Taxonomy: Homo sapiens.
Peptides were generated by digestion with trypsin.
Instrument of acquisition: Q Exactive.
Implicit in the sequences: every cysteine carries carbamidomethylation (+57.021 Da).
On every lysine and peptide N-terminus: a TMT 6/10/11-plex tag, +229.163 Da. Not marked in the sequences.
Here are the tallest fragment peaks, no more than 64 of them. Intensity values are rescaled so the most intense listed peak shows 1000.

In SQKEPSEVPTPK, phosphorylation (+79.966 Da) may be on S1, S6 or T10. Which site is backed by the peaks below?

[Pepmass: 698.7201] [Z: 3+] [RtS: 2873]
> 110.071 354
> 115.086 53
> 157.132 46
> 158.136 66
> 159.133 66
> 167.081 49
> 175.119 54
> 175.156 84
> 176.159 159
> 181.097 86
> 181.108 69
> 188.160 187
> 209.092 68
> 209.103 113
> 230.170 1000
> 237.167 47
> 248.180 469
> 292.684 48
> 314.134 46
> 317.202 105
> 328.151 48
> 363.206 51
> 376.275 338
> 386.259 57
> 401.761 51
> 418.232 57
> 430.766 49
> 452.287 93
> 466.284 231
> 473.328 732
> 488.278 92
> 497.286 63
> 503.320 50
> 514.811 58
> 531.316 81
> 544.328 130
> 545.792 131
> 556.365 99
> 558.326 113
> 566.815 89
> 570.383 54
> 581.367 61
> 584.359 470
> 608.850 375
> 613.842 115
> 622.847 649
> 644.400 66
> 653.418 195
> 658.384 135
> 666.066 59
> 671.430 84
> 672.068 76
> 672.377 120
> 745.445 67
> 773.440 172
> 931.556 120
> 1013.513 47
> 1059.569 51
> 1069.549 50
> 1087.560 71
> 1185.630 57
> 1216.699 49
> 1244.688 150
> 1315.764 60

The location is T10: SQKEPSEVPT[+79.9663]PK. Supporting ion data: b7(2+) at 622.847, b8(2+) at 672.377 and b7 at 1244.688. Fit: T10, not S6. On the basis of b4(2+) at 466.284, b7(2+) at 622.847 and b7 at 1244.688, the site that fits is T10, not S1.

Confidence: 0.99
Fragment assignments: 376.28 (y1), 473.33 (y2), 237.17 (y2(2+)), 317.20 (b1), 401.76 (b3(2+)), 931.56 (b4), 466.28 (b4(2+)), 514.81 (b5(2+)), 558.33 (b6(2+)), 1244.69 (b7), 622.85 (b7(2+)), 672.38 (b8(2+)), 556.37 (y3-H3PO4), 653.42 (y4-H3PO4), 613.84 (b7-H2O(2+)), 1216.70 (a7), 666.07 (precursor-H3PO4(3+)), 314.13 (int. EPS), 584.36 (int. KEP), 230.17 (tag ion)